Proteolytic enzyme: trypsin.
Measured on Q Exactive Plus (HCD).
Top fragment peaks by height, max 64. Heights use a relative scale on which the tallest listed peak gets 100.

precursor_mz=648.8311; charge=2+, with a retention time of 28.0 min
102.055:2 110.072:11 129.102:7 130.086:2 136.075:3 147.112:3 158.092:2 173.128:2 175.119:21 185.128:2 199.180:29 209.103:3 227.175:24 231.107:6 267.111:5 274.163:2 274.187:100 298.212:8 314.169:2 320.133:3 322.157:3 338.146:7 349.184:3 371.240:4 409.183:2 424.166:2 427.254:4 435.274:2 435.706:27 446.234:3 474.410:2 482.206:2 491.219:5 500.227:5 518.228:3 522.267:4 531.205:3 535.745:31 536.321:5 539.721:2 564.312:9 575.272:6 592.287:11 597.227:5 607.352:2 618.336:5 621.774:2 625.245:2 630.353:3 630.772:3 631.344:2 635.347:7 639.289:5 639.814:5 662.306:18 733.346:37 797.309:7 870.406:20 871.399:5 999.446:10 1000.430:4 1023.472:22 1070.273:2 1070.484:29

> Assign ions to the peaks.
102.055 imm. E, 110.072 imm. H, 158.092 y1-NH3, 175.119 y1, 185.128 IA internal, 199.180 a2, 209.103 HA internal, 227.175 b2, 267.111 EH internal, 274.187 y2, 298.212 b3, 314.169 IAE internal, 320.133 AEH-H2O internal, 338.146 AEH internal, 409.183 AEHA internal, 427.254 b4, 435.706 y8^2, 446.234 y4, 491.219 y9-H2O^2, 500.227 y9^2, 535.745 y10^2, 536.321 a5, 564.312 b5, 575.272 y5, 592.287 y11^2, 607.352 a6, 635.347 b6, 662.306 y6, 733.346 y7, 870.406 y8, 999.446 y9, 1023.472 b10, 1070.484 y10

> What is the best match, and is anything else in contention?
1. LIAEHASEGDVR	confident

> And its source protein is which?
J domain-containing protein (AXG93_2931s1550, A0A176VXB1), residues 86 to 97.

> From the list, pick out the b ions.
b2, b3, b4, b5, b6 and b10.